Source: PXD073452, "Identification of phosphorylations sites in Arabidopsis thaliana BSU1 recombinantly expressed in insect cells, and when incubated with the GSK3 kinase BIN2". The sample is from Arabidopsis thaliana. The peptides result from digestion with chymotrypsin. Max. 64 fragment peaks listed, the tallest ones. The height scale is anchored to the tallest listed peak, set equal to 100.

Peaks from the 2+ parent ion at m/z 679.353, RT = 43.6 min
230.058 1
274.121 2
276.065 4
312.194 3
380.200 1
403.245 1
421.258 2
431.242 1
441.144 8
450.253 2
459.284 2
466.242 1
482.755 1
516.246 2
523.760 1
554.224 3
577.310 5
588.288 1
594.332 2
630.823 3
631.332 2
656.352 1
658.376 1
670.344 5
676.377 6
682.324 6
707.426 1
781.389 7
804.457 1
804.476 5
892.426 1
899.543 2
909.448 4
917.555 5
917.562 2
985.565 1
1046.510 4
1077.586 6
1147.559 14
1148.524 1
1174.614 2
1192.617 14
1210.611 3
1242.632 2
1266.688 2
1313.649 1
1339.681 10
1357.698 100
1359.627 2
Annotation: 441.144 (y(3) +C[Carbamidomethyl]DF) | 554.224 (y(4) +I) | 682.324 (y(5) +K) | 781.389 (y(6) +V) | 909.448 (y(7) +Q) | 1046.510 (y(8) +H) | 523.760 (y(8) 2+) | 1147.559 (y(9) +T) | 630.823 (y(10) 2+ +L) | 312.194 (b(3) +PLT) | 577.310 (b(5) +HQ) | 676.377 (b(6) +V) | 804.476 (b(7) +K) | 917.555 (b(8) +I) | 459.284 (b(8) 2+) | 1077.586 (b(9) +C[Carbamidomethyl]) | 1192.617 (b(10) +D) | 892.426 (y(7)-NH3) | 1242.632 (y(10)-H2O) | 431.242 (b(4)-H2O) | 658.376 (b(6)-H2O) | 899.543 (b(8)-H2O) | 1174.614 (b(10)-H2O) | 670.344 (precursor-H2O 2+) | 1357.698 (precursor) | 274.121 (internal IC[Carbamidomethyl]) | 276.065 (internal C[Carbamidomethyl]D) | 466.242 (internal THQV)
Call: PLTHQVKIC[Carbamidomethyl]DF (prob. 50%) / PLTHQVKLC[Carbamidomethyl]DF (prob. 50%)
I/L variants: identical fragment masses.
Measured neutral mass: 1356.691 Da